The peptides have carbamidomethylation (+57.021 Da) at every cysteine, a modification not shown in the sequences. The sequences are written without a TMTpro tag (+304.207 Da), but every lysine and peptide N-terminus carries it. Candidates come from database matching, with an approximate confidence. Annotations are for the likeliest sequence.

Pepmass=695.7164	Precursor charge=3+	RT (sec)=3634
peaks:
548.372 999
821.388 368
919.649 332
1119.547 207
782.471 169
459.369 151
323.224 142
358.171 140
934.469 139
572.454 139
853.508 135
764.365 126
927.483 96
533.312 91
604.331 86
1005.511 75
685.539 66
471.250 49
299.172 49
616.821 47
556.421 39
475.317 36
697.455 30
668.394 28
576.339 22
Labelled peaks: 548.372 -> y2 +PK; 782.471 -> y4 +SF; 853.508 -> y5 +A; 576.339 -> y8++ +ANL; 604.331 -> b3 +NNA; 764.365 -> b4 +C; 821.388 -> b5 +G; 934.469 -> b6 +I; 1005.511 -> b7 +A; 1119.547 -> b8 +N; 299.172 -> int. IAN
Best hit: NNACGIANLASFPK
Conf.: 0.99
Monoisotopic mass: 2084.1334 Da
Bonds covered: 9 of 13
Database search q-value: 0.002
Source protein: Cathepsin K (CTSK, P43235)
Protein positions: 315-328
Organism: Homo sapiens
Neutral mass: 2084.127 Da

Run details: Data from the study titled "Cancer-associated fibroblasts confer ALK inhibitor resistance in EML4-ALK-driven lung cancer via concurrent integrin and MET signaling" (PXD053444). The sample comes from Homo sapiens. The sample: run type: fraction series; extract: whole proteome (no phospho-enrichment); tmt channels: vehicle (DMSO) or ALK inhibitor (AL1), monoculture or coculture with fibroblasts, 4 replicates each; fraction: 22. Cleavage enzyme: trypsin. Acquisition instrument: Q Exactive.